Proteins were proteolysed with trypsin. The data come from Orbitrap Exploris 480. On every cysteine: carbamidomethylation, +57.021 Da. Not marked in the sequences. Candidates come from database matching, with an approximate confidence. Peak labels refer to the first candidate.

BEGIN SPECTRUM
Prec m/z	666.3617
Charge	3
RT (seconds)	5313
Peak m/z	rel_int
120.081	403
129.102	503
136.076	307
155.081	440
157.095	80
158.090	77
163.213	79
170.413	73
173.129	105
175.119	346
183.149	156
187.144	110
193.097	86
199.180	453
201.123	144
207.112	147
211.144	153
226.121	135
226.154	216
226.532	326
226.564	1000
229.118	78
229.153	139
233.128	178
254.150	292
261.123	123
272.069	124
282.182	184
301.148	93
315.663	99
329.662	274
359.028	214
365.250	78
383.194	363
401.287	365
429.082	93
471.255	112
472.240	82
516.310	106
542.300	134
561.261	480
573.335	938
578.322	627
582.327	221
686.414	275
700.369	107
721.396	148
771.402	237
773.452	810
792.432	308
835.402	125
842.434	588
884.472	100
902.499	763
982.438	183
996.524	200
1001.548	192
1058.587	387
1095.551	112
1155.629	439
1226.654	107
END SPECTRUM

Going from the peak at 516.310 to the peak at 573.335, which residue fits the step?
The difference is 57.025, which corresponds to glycine (G), residue mass 57.021.

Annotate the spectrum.
175.119 -> y1 +R; 401.287 -> y3 +LI; 516.310 -> y4 +D; 573.335 -> y5 +G; 686.414 -> y6 +L; 773.452 -> y7 +S; 902.499 -> y8 +E; 1001.548 -> y9 +V; 1058.587 -> y10 +G; 1155.629 -> y11 +P; 578.322 -> y11 2+; 1226.654 -> y12 +A; 301.148 -> b3 +DGK; 561.261 -> b5 +PY; 329.662 -> b6 2+ +P; 771.402 -> b7 +I; 842.434 -> b8 +A; 996.524 -> b10 +PG; 158.090 -> y1-NH3; 884.472 -> y8-H2O; 155.081 -> int. PG; 173.129 -> int. SL-CO; 183.149 -> int. PI-CO; 201.123 -> int. SL; 211.144 -> int. PI; 226.154 -> int. KP; 229.118 -> int. VE; 233.128 -> int. PY-CO; 254.150 -> int. PGV; 261.123 -> int. PY; 282.182 -> int. PIA; 383.194 -> int. PGVE; 471.255 -> int. PYPI; 542.300 -> int. PYPIA; 136.076 -> immonium Y

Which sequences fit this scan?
{"DGKPYPIAPGVESLGDLIR": 0.99}

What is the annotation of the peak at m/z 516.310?
At m/z 516.310: y4, corresponding to the last 4 residues (DLIR), charge 1+.

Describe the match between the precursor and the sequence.
We calculate m/z 666.3616, so the error is +0.2 ppm.